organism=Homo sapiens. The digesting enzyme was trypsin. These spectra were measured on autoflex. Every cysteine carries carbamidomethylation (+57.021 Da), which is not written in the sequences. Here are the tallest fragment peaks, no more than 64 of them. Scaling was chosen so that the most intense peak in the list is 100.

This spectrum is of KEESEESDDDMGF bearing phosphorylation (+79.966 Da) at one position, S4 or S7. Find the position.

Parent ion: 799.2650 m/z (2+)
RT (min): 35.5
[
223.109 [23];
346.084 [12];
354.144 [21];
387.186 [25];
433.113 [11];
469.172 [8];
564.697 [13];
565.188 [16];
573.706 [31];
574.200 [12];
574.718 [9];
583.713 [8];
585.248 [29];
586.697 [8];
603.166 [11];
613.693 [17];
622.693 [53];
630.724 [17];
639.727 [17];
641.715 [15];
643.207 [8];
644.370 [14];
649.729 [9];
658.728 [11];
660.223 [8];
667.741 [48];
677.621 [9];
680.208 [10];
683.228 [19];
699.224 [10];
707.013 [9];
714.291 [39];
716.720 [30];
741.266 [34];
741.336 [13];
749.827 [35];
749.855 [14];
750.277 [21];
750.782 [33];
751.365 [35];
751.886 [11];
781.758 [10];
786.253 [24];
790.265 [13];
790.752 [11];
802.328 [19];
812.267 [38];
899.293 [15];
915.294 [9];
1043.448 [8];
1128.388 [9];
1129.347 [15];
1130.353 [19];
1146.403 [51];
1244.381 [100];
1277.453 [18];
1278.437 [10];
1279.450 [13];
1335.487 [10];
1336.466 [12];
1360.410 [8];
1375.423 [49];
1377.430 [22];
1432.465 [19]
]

For b5+ at 683.228, y7+ at 786.253 and b6+ at 812.267, S4 gives a match and placement on S7 gives none. So it is S4: KEES(+79.97)EESDDDMGF.

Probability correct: 0.99
Fragment matches: y2+ 223.109; int(DDD) 346.084; y3+ 354.144; b3+ 387.186; y4+ 469.172; b9++ 565.188; b10-H3PO4++ 573.706; b5-H3PO4+ 585.248; b10-H2O++ 613.693; b10++ 622.693; b12-H3PO4++ 667.741; b5+ 683.228; y6+ 699.224; b6-H3PO4+ 714.291; b12++ 716.720; prec-H3PO4++ 750.277; prec-H3PO4++ isotope 750.782; y7+ 786.253; prec-H2O++ 790.265; prec-NH3++ 790.752; b6+ 812.267; b7+ 899.293; y8+ 915.294; b9+ 1129.347; b9+ isotope 1130.353; b10-H3PO4+ 1146.403; b10+ 1244.381; b11-H3PO4+ 1277.453; b11+ 1375.423; b12+ 1432.465